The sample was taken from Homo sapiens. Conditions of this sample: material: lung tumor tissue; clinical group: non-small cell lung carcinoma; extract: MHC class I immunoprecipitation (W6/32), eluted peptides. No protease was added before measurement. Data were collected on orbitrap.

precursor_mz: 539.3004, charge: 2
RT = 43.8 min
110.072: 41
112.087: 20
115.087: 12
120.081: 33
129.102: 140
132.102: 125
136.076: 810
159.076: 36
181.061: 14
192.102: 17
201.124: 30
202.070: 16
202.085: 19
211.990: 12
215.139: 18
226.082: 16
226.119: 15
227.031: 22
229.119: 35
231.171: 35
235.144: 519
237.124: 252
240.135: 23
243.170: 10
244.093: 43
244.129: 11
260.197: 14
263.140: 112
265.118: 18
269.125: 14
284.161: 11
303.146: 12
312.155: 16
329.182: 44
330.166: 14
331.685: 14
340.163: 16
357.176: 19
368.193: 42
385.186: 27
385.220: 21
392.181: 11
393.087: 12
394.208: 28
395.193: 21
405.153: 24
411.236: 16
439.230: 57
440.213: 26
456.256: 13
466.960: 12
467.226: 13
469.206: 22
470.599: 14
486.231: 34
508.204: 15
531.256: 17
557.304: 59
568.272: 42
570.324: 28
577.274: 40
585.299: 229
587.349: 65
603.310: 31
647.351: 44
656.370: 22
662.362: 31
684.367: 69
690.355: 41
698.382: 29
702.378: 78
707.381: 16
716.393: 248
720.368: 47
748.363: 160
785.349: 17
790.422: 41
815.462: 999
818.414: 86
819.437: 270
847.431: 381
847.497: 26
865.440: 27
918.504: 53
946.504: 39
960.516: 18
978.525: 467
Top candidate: VYVERAEVL
Estimated probability: 99%
Next best: none found
PTMs: none
Formula: C49H80N12O15
Calculated monoisotopic mass: 1076.5866 Da
Mass error: -0.3 ppm
Matched intensity: 65%
Bonds covered: 7 of 8
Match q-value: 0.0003
Protein match: BRCA1-associated protein (BRAP, Q7Z569)
Protein positions: 237-245
Ions assigned: Imm-R-NH3 at 112.09, y1+ at 132.10, Imm-Y at 136.08, internal VE-CO at 201.12, internal VE at 229.12, y2+ at 231.17, a2+ at 235.14, b2+ at 263.14, internal VER at 385.22, internal YVE at 392.18, internal VERA at 456.26, internal ERAE at 486.23, y5-NH3+ at 570.32, y5+ at 587.35, b5+ at 647.35, y6-H2O+ at 698.38, y6+ at 716.39, y7+ at 815.46, a7+ at 819.44, b7+ at 847.43, a8+ at 918.50, b8+ at 946.50, y8-H2O+ at 960.52, y8+ at 978.53